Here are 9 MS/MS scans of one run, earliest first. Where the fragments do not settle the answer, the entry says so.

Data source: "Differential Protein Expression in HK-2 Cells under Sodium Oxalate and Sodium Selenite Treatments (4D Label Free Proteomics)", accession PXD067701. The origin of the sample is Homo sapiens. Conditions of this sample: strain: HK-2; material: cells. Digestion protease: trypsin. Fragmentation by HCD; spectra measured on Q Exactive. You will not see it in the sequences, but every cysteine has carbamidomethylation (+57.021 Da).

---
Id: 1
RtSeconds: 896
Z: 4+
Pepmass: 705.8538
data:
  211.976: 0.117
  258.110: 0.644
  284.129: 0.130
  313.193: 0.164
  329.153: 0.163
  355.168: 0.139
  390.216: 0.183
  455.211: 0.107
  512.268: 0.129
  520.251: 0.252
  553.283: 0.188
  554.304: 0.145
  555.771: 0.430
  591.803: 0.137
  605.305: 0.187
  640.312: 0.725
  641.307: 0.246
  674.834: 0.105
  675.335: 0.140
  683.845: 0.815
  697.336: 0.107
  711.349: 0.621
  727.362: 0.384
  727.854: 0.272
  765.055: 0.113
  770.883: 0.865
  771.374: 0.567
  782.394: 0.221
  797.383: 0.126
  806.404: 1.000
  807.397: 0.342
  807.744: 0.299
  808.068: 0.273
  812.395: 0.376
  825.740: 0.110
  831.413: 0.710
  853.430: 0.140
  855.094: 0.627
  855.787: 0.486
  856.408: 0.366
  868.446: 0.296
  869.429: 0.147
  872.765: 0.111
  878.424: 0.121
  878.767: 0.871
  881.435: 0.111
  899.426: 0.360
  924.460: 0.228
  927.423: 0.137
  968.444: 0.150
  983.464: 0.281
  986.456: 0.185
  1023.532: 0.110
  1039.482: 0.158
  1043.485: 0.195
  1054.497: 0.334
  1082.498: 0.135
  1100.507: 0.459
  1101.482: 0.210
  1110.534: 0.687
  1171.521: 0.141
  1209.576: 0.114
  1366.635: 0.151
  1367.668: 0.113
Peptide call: GEAAAERPGEAAVASSPSKAN[+0.9840]GQENGHVK
Posterior probability: 0.70
Alternatives: GEAAAERPGEAAVASSPSKANGQEN[+0.9840]GHVK (prob. 0.15); GEAAAERPGEAAVASSPSKANGQ[+0.9840]ENGHVK (prob. 0.10)
Too few site-determining ions to place the modification firmly.
Observed mass: 2819.386 Da
Interpreted peaks for the leading candidate:
- 258.110: b3
- 284.129: PGE internal
- 313.193: PSK internal
- 329.153: b4
- 355.168: PGEA internal
- 520.251: b11^2
- 554.304: y5
- 555.771: b12^2
- 591.803: y11^2
- 605.305: b13^2
- 674.834: y13-18^2
- 675.335: b15-18^2
- 683.845: y13^2
- 727.362: y14^2
- 727.854: b16^2
- 770.883: y15^2
- 782.394: b8
- 797.383: y16-18^2
- 806.404: y16^2
- 807.744: y24^3
- 831.413: y25^3
- 855.094: y26^3
- 868.446: y8
- 878.767: y27^3
- 968.444: b10
- 983.464: y9
- 1039.482: b11
- 1054.497: y10
- 1110.534: b12
- 1209.576: b13
- 1367.668: b15

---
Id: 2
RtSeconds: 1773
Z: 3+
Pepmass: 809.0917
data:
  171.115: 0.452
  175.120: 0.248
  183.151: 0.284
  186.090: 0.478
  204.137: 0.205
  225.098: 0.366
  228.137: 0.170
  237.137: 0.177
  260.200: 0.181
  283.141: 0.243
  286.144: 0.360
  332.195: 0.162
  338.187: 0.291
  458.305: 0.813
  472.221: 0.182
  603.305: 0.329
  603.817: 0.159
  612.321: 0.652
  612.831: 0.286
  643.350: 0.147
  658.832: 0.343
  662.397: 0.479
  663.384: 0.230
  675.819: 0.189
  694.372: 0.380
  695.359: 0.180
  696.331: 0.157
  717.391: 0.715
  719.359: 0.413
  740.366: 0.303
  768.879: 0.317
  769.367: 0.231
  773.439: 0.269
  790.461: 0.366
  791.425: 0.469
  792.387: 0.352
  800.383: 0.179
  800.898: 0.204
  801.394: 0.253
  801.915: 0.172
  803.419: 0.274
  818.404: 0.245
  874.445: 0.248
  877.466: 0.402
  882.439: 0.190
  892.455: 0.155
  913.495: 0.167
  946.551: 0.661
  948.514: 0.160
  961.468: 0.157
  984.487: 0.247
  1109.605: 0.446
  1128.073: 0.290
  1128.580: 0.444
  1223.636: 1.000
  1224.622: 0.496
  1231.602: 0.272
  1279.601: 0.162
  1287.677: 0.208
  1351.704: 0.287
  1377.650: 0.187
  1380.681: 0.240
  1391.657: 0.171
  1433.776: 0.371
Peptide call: AVDADKHHSLGGQYGVQGFPTIK
Posterior probability: 0.90
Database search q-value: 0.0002; Observed mass: 2424.253 Da; Peptide ends: one end was not made by the enzyme
Interpreted peaks:
- 171.115: b2
- 228.137: LGG internal
- 260.200: y2
- 286.144: b3
- 338.187: HSL internal
- 458.305: y4
- 472.221: b9-18^2
- 658.832: b13^2
- 662.397: y6
- 719.359: b7-18
- 740.366: b14^2
- 768.879: b15^2
- 773.439: y7-17
- 790.461: y7
- 803.419: p-17^3
- 818.404: b16^2
- 874.445: b8
- 882.439: b17^2
- 913.495: y17^2
- 946.551: y9
- 961.468: b9
- 984.487: b19^2
- 1109.605: y10
- 1128.073: y21^2
- 1128.580: y21^2+i
- 1351.704: y13

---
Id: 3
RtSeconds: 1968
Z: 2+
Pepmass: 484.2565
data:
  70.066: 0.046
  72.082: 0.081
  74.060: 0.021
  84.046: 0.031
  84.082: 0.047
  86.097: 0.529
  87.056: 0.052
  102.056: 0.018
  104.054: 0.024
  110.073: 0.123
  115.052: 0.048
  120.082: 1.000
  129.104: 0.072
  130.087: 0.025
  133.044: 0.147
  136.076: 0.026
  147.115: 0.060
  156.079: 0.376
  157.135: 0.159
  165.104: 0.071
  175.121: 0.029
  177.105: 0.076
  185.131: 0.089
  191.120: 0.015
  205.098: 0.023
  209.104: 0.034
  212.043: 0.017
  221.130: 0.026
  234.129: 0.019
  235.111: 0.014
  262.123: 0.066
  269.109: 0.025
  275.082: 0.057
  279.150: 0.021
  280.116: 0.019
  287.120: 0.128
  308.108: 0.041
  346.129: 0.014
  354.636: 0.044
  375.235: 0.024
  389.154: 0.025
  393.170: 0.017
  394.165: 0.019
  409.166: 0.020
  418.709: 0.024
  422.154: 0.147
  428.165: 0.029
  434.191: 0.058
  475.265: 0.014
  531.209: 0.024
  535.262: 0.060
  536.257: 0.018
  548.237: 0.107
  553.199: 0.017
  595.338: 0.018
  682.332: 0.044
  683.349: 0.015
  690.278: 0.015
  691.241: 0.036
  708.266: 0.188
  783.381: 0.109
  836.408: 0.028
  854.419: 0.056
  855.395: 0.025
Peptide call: LATFCLDK
Posterior probability: 0.85
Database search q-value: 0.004; Observed mass: 966.498 Da; Peptide ends: one end was not made by the enzyme
Interpreted peaks:
- 74.060: imm(T)
- 84.082: imm(K-17)
- 86.097: imm(L/I)
- 120.082: imm(F)
- 129.104: y1-18
- 130.087: y1-17
- 133.044: imm(C(cam))
- 147.115: y1
- 157.135: a2
- 185.131: b2
- 280.116: FC-28 internal
- 308.108: FC internal
- 389.154: CLD internal
- 418.709: y7-18^2
- 535.262: y4
- 682.332: y5
- 783.381: y6
- 836.408: y7-18
- 854.419: y7

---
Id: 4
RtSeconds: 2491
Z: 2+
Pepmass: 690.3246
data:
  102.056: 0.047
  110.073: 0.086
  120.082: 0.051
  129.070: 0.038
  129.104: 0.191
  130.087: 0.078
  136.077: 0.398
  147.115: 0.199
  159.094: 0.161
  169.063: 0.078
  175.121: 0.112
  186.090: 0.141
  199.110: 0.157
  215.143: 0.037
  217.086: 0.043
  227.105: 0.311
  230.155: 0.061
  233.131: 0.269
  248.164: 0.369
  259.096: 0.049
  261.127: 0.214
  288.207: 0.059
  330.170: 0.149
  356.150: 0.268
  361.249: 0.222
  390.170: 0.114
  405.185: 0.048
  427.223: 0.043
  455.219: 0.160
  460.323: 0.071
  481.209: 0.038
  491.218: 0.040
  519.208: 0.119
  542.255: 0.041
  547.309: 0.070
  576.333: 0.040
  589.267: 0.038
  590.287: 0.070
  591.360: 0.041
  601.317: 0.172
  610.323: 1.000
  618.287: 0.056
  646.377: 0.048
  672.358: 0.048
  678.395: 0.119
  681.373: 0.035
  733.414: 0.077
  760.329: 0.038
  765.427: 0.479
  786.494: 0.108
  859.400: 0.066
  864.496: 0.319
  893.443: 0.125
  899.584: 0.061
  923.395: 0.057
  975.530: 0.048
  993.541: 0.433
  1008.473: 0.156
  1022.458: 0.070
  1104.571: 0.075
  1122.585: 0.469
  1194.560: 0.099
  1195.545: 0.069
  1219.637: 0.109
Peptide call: GQWDCSVCLVR
Posterior probability: 0.90
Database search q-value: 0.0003; Observed mass: 1378.635 Da; Peptide ends: one end was not made by the enzyme
Interpreted peaks:
- 159.094: imm(W)
- 169.063: b2-17
- 175.121: y1
- 186.090: b2
- 547.309: y4
- 589.267: y9-17^2
- 646.377: y5
- 733.414: y6
- 893.443: y7
- 1008.473: y8
- 1194.560: y9

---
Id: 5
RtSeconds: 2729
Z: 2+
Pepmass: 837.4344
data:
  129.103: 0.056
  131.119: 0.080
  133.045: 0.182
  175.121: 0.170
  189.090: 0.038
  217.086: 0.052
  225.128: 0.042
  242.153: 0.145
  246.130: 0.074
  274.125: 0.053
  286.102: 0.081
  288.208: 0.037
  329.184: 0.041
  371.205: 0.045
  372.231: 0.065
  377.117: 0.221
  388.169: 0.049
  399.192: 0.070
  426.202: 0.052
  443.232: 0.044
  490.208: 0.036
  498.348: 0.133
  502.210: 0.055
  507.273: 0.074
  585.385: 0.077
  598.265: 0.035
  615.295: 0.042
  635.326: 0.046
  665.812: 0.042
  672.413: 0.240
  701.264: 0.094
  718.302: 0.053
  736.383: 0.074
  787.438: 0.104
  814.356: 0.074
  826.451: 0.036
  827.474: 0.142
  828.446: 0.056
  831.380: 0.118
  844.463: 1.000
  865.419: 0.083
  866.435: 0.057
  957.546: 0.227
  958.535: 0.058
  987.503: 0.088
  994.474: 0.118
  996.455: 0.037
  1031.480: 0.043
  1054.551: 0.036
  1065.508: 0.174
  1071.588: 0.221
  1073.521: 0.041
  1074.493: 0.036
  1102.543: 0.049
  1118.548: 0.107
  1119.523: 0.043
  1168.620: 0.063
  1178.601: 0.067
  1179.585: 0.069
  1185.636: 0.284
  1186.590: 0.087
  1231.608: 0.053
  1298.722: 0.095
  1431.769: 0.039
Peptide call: LSGANIMCPGLTSPGAK
Posterior probability: 0.90
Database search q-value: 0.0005; Observed mass: 1672.854 Da; Peptide ends: one end was not made by the enzyme
Interpreted peaks:
- 129.103: y1-18
- 133.045: imm(C(cam))
- 329.184: b4
- 372.231: y4
- 426.202: b5-17
- 443.232: b5
- 827.474: y9
- 987.503: y10
- 1118.548: y11
- 1231.608: y12

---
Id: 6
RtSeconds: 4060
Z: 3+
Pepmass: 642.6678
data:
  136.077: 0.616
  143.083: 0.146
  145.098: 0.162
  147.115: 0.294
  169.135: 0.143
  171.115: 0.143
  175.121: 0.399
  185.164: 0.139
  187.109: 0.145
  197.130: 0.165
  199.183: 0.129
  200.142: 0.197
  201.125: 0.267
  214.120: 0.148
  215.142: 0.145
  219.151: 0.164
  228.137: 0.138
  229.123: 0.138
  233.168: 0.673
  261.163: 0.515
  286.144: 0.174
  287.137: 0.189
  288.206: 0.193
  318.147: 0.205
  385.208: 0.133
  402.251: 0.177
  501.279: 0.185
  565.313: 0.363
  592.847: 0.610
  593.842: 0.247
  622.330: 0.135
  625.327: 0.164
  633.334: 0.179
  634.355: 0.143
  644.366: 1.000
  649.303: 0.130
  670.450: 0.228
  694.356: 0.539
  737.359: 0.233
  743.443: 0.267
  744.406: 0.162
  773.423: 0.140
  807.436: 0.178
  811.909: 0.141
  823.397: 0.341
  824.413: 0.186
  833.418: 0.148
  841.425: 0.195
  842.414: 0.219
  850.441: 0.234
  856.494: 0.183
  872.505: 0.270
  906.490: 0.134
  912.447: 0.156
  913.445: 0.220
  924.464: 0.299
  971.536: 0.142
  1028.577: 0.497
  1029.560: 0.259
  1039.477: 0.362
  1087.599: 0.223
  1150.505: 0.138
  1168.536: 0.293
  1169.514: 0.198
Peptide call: IFVGGIK[+43.0058]EDTEEYNLR
Posterior probability: 0.90
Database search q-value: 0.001; Observed mass: 1924.982 Da
Interpreted peaks:
- 136.077: imm(Y)
- 175.121: y1
- 214.120: VGG internal
- 228.137: GGI internal
- 233.168: a2
- 261.163: b2
- 288.206: y2
- 402.251: y3
- 565.313: y4
- 694.356: y5
- 823.397: y6
- 824.413: y14-18^2
- 833.418: y14^2
- 924.464: y7
- 1039.477: y8
- 1150.505: y9-18
- 1168.536: y9

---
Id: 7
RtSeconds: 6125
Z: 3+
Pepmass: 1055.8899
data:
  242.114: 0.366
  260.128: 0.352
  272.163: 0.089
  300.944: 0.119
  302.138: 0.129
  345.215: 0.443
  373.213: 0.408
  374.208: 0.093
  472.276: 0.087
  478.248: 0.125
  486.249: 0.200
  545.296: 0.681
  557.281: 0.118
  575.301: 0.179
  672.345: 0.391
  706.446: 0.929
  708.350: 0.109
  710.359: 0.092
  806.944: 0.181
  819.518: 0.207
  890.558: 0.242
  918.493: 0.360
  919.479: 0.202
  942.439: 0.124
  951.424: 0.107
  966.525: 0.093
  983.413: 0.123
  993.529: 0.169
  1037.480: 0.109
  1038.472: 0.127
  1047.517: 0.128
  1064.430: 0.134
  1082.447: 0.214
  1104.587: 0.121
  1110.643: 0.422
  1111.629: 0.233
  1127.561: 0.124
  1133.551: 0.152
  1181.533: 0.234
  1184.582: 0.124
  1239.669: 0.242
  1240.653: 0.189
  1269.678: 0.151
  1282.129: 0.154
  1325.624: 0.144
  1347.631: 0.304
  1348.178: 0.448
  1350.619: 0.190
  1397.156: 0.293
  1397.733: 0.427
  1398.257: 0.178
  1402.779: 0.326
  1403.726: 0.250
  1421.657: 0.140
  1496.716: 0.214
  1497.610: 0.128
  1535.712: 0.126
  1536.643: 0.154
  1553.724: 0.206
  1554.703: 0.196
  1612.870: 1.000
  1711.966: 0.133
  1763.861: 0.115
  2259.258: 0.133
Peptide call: TTGIVMDSGDGVTHT[-18.0106]VPIYEGYALPHAILR
Posterior probability: 0.30
Observed mass: 3164.648 Da
Interpreted peaks:
- 242.114: b3-18
- 260.128: b3
- 345.215: a4
- 373.213: b4
- 374.208: PIY internal
- 472.276: b5
- 706.446: y6
- 806.944: y14^2
- 819.518: y7
- 890.558: y8
- 966.525: y17^2
- 1110.643: y10
- 1239.669: y11
- 1282.129: y24^2
- 1347.631: b26^2
- 1535.712: b16-18
- 1553.724: b16
- 1612.870: y14
- 1711.966: y15
- 1763.861: b18

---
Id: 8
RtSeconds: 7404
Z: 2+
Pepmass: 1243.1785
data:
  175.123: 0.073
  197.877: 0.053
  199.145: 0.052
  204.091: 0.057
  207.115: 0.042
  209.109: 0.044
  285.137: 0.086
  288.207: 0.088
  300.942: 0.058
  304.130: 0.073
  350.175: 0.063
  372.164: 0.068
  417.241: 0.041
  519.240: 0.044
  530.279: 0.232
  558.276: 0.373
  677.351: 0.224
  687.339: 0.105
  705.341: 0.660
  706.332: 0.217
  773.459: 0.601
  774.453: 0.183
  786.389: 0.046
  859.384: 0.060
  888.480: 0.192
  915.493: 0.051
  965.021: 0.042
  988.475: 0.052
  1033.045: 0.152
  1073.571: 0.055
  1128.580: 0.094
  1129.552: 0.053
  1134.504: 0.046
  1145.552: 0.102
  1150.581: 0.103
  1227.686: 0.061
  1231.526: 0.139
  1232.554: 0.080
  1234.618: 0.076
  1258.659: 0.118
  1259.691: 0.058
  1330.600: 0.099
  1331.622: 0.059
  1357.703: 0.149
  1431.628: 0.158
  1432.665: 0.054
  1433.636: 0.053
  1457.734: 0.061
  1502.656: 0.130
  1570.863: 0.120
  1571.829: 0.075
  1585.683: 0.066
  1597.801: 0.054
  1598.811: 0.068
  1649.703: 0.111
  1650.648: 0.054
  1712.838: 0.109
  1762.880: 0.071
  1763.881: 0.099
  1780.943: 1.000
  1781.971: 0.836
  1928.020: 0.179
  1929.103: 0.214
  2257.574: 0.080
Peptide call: SVYAHFPINVVIQEN[+0.9840]GSLVEIR
Posterior probability: 0.99
Observed mass: 2484.342 Da
Interpreted peaks:
- 288.207: y2
- 350.175: b3
- 417.241: y3
- 519.240: YAHF internal
- 558.276: b5
- 705.341: b6
- 773.459: y7
- 888.480: y8
- 1033.045: y18^2
- 1128.580: b10
- 1258.659: y11
- 1570.863: y14
- 1712.838: b15
- 1928.020: y17

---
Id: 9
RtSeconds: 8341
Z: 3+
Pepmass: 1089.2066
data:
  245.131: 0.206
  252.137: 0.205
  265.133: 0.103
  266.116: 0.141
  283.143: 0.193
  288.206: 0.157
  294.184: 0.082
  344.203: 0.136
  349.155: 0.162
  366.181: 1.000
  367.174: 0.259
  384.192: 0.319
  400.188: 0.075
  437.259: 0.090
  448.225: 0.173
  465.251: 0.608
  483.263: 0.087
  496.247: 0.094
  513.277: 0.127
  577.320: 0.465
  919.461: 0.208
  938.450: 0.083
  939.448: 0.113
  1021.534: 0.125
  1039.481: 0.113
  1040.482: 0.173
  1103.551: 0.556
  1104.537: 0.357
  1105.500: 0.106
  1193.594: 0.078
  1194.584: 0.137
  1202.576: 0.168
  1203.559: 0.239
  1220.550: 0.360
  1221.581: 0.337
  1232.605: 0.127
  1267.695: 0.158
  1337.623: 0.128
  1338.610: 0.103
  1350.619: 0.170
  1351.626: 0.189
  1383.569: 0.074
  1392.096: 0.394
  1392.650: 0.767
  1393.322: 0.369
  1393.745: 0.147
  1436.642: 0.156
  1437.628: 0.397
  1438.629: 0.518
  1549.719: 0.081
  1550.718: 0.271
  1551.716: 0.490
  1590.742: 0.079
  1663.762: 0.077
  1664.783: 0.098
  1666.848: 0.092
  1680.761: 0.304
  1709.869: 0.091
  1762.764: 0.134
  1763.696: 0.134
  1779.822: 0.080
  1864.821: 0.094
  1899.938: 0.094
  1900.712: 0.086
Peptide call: NPATVPFVPISGWHGDNMLEPSPNMPWFK
Posterior probability: 0.90
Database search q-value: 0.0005; Observed mass: 3264.598 Da; Peptide ends: one end was not made by the enzyme
Interpreted peaks:
- 265.133: b3-18
- 266.116: b3-17
- 283.143: b3
- 294.184: y2
- 344.203: VPF internal
- 366.181: b4-18
- 384.192: b4
- 465.251: b5-18
- 483.263: b5
- 577.320: y4
- 919.461: y7
- 1103.551: y9
- 1232.605: y10
- 1551.716: b28-17^2
- 1590.742: y13